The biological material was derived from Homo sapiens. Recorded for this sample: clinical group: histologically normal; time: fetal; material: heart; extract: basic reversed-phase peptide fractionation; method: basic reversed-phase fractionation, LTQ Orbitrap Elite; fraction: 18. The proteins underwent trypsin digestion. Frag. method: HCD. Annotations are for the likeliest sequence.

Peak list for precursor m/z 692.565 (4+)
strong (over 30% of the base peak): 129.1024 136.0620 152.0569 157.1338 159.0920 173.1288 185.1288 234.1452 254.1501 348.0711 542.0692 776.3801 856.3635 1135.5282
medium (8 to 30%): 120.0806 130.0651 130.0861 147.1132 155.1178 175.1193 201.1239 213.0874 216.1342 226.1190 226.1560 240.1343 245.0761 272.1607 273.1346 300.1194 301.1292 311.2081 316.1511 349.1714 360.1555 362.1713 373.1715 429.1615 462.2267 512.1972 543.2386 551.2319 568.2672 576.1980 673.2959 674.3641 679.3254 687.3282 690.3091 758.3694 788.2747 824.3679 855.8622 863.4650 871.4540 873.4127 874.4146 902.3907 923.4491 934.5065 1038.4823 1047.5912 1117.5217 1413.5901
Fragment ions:
147.1132: y1 +K
234.1452: y2 +S
349.1714: y3 +D
551.2319: y5 +SD
679.3254: y6 +K
776.3801: y7 +P
923.4491: y8 +F
462.2267: y8 2+
1038.4823: y9 +D
1135.5282: y10 +P
568.2672: y10 2+
855.8622: y15 2+
185.1288: b2 +LA
272.1607: b3 +S
871.4540: b8
129.1024: y1-H2O
130.0861: y1-NH3
216.1342: y2-H2O
758.3694: y7-H2O
1117.5217: y10-H2O
254.1501: b3-H2O
157.1338: a2
173.1288: internal-SI-CO
201.1239: internal-SI
213.0874: internal-PD
226.1560: internal-PK
245.0761: internal-DE
273.1346: internal-NW-CO
300.1194: internal-PSD
301.1292: internal-NW
316.1511: internal-SID
360.1555: internal-PDF
373.1715: internal-DEK
429.1615: internal-PSDE
543.2386: internal-PKSDD
576.1980: internal-PSDEM(ox)
120.0806: immonium F
159.0920: immonium W
856.3635: y15 2+ isotope
First choice: LASIDEKNWPSDEM(ox)PDFPKSDDSK (confidence 99%)
Modified residues: oxidation on M14
Molecular formula: C119H179N29O45S
Theoretical neutral mass: 2766.2331 Da
Share of listed intensity explained: 71%
Backbone bonds with an ion: 13 of 23
Protein: Rho GTPase-activating protein 1 (ARHGAP1, Q07960)
Species: Homo sapiens